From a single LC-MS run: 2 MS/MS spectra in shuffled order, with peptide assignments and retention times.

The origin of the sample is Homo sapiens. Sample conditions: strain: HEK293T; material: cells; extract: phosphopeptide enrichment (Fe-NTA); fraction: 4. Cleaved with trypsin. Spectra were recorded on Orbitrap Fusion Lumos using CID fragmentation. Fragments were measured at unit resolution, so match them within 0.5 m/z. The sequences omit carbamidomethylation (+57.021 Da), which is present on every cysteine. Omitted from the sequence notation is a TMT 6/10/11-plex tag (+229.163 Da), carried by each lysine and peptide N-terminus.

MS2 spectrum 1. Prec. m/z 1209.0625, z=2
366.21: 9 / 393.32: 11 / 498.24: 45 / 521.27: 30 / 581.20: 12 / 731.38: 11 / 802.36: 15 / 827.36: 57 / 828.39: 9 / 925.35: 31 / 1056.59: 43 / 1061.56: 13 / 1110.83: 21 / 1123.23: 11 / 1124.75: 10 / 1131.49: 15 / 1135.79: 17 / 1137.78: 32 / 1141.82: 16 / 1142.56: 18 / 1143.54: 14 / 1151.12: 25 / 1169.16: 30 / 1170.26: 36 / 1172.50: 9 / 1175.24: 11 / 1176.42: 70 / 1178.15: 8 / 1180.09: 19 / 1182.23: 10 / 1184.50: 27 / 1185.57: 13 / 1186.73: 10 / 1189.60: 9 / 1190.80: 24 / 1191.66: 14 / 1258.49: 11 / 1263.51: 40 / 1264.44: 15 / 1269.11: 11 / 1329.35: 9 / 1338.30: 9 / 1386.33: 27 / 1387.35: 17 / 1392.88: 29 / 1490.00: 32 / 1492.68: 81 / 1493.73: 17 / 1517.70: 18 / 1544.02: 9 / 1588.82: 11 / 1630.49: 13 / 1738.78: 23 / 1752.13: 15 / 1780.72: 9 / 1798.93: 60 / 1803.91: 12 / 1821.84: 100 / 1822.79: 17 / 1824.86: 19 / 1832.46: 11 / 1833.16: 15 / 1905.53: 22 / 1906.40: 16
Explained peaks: y4 498.24 | y7 925.35 | b1 393.32 | b2 521.27 | b4 731.38 | b5 802.36 | b8 1061.56 | b10 1263.51 | b12 1492.68 | b14 1738.78 | y5-H3PO4 581.20 | y7-H3PO4 827.36 | y9-H3PO4 1056.59 | y11-H3PO4 1258.49 | y14-H3PO4 1517.70 | y15-H3PO4 1588.82 | y17-H3PO4 1798.93 | b9-NH3 1131.49 | b15-H3PO4 1821.84 | y7-H3PO4 iso1 828.39 | b10 iso1 1264.44 | b12 iso1 1493.73 | b15-H3PO4 iso1 1822.79
Proposed sequence: YQPLASTASDNDFVT[Phospho]PEPR
Probability correct: 0.99
Retention time: 70.4 min

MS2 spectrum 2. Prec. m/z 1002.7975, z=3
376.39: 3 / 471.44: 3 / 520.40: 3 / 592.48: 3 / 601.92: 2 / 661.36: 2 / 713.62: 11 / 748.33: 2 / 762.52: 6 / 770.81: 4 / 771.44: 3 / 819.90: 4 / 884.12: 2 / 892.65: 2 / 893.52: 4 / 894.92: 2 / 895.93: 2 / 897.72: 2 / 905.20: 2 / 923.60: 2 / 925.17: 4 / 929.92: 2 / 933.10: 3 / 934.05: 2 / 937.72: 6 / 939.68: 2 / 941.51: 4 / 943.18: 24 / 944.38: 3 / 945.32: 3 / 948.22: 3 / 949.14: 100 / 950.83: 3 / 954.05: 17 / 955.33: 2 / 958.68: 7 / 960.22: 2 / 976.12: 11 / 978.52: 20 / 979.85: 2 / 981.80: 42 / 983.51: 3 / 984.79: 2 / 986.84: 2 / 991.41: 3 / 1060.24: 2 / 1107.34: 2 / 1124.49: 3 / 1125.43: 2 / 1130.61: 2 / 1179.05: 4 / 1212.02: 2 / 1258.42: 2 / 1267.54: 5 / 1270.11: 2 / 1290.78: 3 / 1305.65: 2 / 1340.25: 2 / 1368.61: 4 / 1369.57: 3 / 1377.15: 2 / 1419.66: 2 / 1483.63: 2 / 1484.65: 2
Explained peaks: y1 376.39 | y6(2+) 520.40 | y10(2+) 762.52 | y11(2+) 819.90 | b4 661.36 | b10 1368.61 | b11 1483.63 | y6-H3PO4 941.51 | y6-H3PO4(2+) 471.44 | y8-H3PO4(2+) 592.48 | y10-H3PO4(2+) 713.62 | y20-H3PO4(2+) 1290.78 | b10 iso1 1369.57
Proposed sequence: VANFSNM[Oxidation]DEDDIELEPERNS[Phospho]K
Probability correct: 0.99
Retention time: 72.8 min